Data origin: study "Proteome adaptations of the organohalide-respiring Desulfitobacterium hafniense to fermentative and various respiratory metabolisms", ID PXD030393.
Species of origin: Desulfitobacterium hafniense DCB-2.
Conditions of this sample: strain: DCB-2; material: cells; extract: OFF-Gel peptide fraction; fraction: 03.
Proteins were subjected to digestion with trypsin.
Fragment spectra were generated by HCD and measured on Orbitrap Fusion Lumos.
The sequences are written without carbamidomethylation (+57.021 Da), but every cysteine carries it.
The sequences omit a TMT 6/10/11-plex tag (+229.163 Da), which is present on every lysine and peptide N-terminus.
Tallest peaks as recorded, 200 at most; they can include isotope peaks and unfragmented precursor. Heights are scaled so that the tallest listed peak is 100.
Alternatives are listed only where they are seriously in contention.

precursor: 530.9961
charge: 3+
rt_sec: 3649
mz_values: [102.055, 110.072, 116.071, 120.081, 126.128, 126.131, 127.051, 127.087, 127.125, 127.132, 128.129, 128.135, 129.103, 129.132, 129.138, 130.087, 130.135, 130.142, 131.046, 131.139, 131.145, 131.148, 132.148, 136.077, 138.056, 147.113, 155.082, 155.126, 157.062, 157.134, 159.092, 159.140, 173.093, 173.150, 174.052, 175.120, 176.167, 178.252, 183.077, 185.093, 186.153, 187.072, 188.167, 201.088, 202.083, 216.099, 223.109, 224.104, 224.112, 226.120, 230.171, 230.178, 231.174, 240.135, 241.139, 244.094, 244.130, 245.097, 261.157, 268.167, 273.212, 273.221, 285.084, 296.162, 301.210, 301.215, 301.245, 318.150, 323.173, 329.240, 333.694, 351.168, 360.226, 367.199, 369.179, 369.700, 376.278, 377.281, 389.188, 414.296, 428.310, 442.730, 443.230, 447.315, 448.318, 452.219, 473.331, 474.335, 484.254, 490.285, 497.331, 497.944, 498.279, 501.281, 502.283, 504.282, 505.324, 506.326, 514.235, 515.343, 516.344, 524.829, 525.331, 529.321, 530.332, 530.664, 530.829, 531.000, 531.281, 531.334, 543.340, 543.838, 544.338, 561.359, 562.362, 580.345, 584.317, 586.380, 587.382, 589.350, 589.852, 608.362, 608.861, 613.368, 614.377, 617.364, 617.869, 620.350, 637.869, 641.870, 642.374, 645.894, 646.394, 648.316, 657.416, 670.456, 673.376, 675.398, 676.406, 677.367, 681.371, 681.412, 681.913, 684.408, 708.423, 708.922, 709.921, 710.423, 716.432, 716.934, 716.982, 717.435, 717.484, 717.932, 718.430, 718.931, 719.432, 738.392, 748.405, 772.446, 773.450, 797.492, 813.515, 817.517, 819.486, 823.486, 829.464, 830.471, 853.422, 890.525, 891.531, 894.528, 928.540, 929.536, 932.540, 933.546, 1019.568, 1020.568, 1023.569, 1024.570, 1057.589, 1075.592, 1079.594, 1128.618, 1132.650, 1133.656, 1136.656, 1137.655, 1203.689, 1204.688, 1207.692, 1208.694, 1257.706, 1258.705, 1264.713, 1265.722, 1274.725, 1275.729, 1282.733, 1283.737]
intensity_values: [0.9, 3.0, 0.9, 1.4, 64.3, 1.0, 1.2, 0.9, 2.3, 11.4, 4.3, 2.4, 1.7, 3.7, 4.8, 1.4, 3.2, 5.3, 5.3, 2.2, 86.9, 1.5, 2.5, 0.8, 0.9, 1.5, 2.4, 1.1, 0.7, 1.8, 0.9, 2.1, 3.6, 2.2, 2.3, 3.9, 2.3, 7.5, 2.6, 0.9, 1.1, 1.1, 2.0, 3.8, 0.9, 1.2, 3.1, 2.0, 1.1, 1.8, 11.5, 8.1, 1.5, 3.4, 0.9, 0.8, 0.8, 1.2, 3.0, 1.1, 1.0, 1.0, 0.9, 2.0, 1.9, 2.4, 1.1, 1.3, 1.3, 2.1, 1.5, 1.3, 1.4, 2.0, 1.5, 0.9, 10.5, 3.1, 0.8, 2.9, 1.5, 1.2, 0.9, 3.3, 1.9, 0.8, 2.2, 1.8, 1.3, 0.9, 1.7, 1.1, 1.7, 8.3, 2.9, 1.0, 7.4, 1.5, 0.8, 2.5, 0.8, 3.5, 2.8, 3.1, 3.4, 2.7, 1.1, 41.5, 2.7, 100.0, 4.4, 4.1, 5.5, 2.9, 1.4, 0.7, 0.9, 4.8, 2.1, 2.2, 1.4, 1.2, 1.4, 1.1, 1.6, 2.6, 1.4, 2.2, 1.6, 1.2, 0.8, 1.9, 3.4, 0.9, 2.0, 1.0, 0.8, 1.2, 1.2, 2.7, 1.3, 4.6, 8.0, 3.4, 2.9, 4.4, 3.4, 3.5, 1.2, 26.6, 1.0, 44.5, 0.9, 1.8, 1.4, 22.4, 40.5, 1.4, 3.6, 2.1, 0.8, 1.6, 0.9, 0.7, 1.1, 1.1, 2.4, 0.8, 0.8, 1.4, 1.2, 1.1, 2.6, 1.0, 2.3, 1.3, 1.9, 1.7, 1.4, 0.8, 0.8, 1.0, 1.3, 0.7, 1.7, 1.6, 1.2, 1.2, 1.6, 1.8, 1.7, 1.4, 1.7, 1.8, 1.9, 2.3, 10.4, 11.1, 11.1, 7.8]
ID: AIEAKDEK (very likely)
Modified residues: only the fixed ones; Theoretical neutral mass: 1589.9597 Da; Matched intensity: 36%; Bonds covered: 7 of 7; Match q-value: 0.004; Protein match: Dihydropteroate synthase DHPS (Dhaf_0722, B8FW00); Position in protein: 18-25; Order taken from the database: none
Peak labels:
102.06,imm. E
126.13,reporter ion
126.13,reporter ion
127.13,reporter ion
127.13,reporter ion
128.13,reporter ion
128.14,reporter ion
129.13,reporter ion
129.14,reporter ion
130.14,reporter ion
130.14,reporter ion
131.14,reporter ion
131.15,reporter ion
131.15,reporter ion
132.15,reporter ion iso1
230.17,intact tag
231.17,intact tag iso1
273.21,a(1)
301.21,b(1)
376.28,y(1)
377.28,y(1) iso1
414.30,b(2)
505.32,y(2)
506.33,y(2) iso1
515.34,a(3)
516.34,a(3) iso1
524.83,y(5) 2+
525.33,y(5) 2+ iso1
531.00,precursor 3+
543.34,b(3)
580.35,y(6)-H2O 2+
586.38,a(4)
587.38,a(4) iso1
589.35,y(6) 2+
589.85,y(6) 2+ iso1
608.36,b(7) 2+
608.86,b(7) 2+ iso1
614.38,b(4)
620.35,y(3)
645.89,y(7) 2+